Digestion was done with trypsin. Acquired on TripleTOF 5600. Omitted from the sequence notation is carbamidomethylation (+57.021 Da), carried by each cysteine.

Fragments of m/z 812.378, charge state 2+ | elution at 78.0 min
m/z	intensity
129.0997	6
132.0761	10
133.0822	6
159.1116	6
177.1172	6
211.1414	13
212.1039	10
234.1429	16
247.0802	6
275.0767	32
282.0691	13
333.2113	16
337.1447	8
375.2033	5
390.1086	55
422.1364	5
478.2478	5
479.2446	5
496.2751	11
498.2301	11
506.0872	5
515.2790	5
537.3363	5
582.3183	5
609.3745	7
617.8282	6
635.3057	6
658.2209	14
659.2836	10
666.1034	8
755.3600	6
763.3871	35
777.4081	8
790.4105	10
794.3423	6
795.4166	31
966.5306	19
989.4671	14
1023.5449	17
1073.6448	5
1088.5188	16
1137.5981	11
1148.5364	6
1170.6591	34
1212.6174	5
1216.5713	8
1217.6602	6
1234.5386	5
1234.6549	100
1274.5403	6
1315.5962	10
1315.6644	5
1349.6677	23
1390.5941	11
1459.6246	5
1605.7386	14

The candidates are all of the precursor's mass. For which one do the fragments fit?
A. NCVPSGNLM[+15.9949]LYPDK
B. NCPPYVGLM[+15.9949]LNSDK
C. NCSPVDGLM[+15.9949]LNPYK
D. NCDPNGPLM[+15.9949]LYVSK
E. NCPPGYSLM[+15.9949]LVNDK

D fits best. The matched b and y ions number 3 for A, 3 for B, 3 for C, 14 for D and 3 for E.

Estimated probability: 99%
Peak assignments: internal PL = 211.1414, internal PN = 212.1039, y2 = 234.1429, b2 = 275.0767, y3 = 333.2113, b3 = 390.1086, y4-NH3 = 479.2446, y4 = 496.2751, y11 2+ = 617.8282, b6 = 658.2209, y13 2+ = 755.3600, y8 = 966.5306, y9 = 1023.5449, y10 = 1137.5981, y11 = 1234.6549, b11-NH3 = 1274.5403, y12 = 1349.6677, b12 = 1390.5941, b13-H2O = 1459.6246